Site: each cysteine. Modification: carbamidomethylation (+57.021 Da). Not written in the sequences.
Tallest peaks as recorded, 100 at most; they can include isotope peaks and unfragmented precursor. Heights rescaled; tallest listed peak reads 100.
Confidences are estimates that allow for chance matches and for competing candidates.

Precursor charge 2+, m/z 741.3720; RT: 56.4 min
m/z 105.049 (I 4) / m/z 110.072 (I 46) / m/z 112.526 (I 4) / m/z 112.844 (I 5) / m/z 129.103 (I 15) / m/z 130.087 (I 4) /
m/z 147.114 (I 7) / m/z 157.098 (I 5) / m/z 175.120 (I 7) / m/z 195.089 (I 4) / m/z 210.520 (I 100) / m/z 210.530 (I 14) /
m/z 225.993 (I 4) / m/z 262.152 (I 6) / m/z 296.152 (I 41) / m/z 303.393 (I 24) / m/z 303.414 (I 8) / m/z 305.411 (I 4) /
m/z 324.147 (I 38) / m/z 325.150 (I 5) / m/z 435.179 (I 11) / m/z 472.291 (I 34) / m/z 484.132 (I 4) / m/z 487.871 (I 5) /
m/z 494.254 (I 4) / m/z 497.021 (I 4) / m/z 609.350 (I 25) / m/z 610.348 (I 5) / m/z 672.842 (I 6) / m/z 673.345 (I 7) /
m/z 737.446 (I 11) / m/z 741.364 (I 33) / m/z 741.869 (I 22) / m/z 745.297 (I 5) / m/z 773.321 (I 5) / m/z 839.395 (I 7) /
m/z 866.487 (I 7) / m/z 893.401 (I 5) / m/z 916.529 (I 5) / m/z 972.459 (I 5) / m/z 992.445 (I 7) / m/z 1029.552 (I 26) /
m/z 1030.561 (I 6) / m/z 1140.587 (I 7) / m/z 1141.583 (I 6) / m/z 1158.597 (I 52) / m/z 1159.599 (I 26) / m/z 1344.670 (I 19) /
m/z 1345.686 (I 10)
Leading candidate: HWEYEKHPISR
ID confidence: confident, 99%
Alternative assignments: nothing close
Mods: none
Explained intensity: 56%
Protein's organism: Drosophila melanogaster
Observed mass: 1480.729 Da
Matched peaks:
* 175.120 = y1
* 262.152 = y2
* 472.291 = y4
* 609.350 = y5
* 737.446 = y6
* 866.487 = y7
* 1029.552 = y8
* 1158.597 = y9
* 1344.670 = y10
* 672.842 = y10++
* 324.147 = b2
* 745.297 = b5
* 1140.587 = y9-H2O
* 435.179 = b3-H2O
* 992.445 = b7-H2O
* 296.152 = a2
* 110.072 = immonium H
* 325.150 = b2 13C
* 610.348 = y5 13C
* 673.345 = y10++ 13C
* 1030.561 = y8 13C
* 1141.583 = y9-H2O 13C
* 1159.599 = y9 13C

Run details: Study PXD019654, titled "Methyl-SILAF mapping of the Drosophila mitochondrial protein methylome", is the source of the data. The sample analysed here came from Drosophila melanogaster. Enzymatic digestion was performed using trypsin. MS/MS fragmentation: HCD.